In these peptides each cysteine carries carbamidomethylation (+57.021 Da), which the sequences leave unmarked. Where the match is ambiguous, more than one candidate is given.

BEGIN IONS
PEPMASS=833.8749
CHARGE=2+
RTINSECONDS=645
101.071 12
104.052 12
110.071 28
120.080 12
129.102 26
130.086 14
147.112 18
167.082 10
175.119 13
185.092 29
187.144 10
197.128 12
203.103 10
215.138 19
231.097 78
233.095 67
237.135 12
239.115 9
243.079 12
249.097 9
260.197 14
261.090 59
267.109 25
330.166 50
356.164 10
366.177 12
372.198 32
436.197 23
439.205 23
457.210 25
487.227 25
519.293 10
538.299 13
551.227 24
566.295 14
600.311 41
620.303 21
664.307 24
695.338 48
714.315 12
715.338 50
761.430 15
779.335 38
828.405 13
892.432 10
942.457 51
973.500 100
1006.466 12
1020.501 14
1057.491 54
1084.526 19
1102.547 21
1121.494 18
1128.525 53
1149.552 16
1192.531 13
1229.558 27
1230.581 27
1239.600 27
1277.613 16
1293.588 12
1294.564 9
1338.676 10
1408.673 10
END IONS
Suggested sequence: EMLTADNLDIDNM(+15.99)R
Confidence: 99%
Other contenders: none
Molecular formula: C66H111N19O27S2
Calculated monoisotopic mass: 1665.7338 Da
Backbone bonds with an ion: 11 of 13
Fragment annotation:
| m/z | ion |
|---|---|
| 175.119 | y1 +R |
| 436.197 | y3 +NM(+15.99) |
| 551.227 | y4 +D |
| 664.307 | y5 +I |
| 779.335 | y6 +D |
| 892.432 | y7 +L |
| 1006.466 | y8 +N |
| 1121.494 | y9 +D |
| 1192.531 | y10 +A |
| 1293.588 | y11 +T |
| 261.090 | b2 +EM |
| 372.198 | y3-CH4SO |
| 487.227 | y4-CH4SO |
| 600.311 | y5-CH4SO |
| 715.338 | y6-CH4SO |
| 1057.491 | y9-CH4SO |
| 1128.525 | y10-CH4SO |
| 243.079 | b2-H2O |
| 356.164 | b3-H2O |
| 457.210 | b4-H2O |
| 233.095 | a2 |
| 104.052 | imm M |

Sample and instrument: Protease for the digest: trypsin. Acquired on Orbitrap Fusion Lumos.